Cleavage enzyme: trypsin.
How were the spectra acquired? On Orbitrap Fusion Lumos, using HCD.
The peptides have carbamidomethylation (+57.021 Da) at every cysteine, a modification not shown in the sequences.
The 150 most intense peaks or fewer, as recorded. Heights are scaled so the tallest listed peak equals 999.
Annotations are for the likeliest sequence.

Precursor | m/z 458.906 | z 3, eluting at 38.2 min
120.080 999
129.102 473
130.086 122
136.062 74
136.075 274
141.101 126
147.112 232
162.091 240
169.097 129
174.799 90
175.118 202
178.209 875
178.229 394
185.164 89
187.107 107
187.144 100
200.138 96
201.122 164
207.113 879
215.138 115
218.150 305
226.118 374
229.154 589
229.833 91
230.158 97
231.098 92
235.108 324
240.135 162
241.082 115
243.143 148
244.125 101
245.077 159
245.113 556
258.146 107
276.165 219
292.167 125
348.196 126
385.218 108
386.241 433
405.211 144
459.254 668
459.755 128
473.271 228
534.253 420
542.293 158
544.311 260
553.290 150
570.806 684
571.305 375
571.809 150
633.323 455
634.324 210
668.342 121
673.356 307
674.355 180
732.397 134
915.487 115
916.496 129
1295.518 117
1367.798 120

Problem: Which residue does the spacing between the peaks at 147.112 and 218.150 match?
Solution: They sit 71.038 apart, and that matches alanine (A) (residue mass 71.037).

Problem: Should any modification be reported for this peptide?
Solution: Yes, this peptide carries a diglycine remnant of ubiquitin on K5.

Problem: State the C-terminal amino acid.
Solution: K, lysine.

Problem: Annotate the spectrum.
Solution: 147.112 = y1 | 218.150 = y2 | 386.241 = y4 | 473.271 = y5 | 544.311 = y6 | 673.356 = y7 | 915.487 = y8 | 570.806 = y10++ | 235.108 = b2 | 129.102 = y1-H2O | 130.086 = y1-NH3 | 200.138 = y2-H2O | 201.122 = y2-NH3 | 207.113 = a2 | 240.135 = internal PAA | 668.342 = internal PQK[+114.0429]EA | 120.080 = immonium F | 571.305 = y10++ isotope | 571.809 = y10++ 2nd isotope | 674.355 = y7 isotope | 916.496 = y8 isotope

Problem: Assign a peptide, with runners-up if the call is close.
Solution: FSPQK[+114.0429]EASPAAK [very high, 99%]

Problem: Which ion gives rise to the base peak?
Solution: The peak at m/z 120.080 is assigned to immonium F, which represents the immonium ion of phenylalanine.

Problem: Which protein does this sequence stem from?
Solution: E3 ubiquitin-protein ligase RAD18 (RAD18, Q9NS91), residues 157 to 168.

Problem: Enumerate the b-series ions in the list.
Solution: b2.

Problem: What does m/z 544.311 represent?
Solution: Ion: y6. m/z: 544.311. Corresponds to the last 6 residues (ASPAAK), charge 1+.